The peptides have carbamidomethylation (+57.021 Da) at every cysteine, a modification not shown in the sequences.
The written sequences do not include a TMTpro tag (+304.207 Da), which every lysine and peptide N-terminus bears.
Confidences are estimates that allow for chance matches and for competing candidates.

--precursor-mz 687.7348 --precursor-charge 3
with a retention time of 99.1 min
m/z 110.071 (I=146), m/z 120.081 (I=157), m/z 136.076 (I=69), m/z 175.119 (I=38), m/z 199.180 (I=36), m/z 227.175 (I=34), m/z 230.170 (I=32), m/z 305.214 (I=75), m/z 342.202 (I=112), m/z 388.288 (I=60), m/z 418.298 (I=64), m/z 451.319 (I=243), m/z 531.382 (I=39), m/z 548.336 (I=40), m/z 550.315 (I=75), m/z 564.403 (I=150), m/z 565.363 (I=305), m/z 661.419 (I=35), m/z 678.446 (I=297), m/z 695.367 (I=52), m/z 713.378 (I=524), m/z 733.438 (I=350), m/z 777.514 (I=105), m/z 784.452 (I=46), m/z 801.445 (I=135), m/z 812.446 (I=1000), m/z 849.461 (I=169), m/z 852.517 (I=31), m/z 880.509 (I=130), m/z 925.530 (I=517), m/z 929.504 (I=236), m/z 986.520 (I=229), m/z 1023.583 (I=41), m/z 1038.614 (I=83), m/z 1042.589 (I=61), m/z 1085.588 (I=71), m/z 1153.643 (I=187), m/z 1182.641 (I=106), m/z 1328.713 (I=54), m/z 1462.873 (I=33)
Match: SGTYVLIDMVLNK
ID confidence: secure
Molecular formula: C81[13C]14H159N17[15N]4O26S
Mass error: -0.5 ppm
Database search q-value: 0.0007
Protein's organism: Rattus norvegicus
Order not fixed by the main ion series: S1-T3
Peak assignments: 136.076 imm. Y, 199.180 LI-CO internal, 227.175 LI internal, 305.214 tag ion, 342.202 LID internal, 451.319 y1, 548.336 y2-NH3, 550.315 b3, 565.363 y2, 661.419 y3-NH3, 678.446 y3, 695.367 b4-H2O, 713.378 b4, 777.514 y4, 784.452 a5, 812.446 b5, 925.530 b6, 1023.583 y6, 1038.614 b7, 1153.643 b8
Looks chimeric with: LLSDFPVHDLIFWR, charge 3, m/z 688.05; its peaks: 175.119 y1, 531.382 b2, 733.438 b4, 849.461 y6, 880.509 b5, 986.520 y7, 1085.588 y8, 1182.641 y9, 1328.713 b9

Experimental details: The sample was obtained from Rattus norvegicus. Experimental condition: material: hippocampus; time: aged (70 weeks old at start); tmt mix: ethanol gavage and water gavage rats; fraction: 19. Proteins were digested with trypsin. Spectra from Q Exactive HF.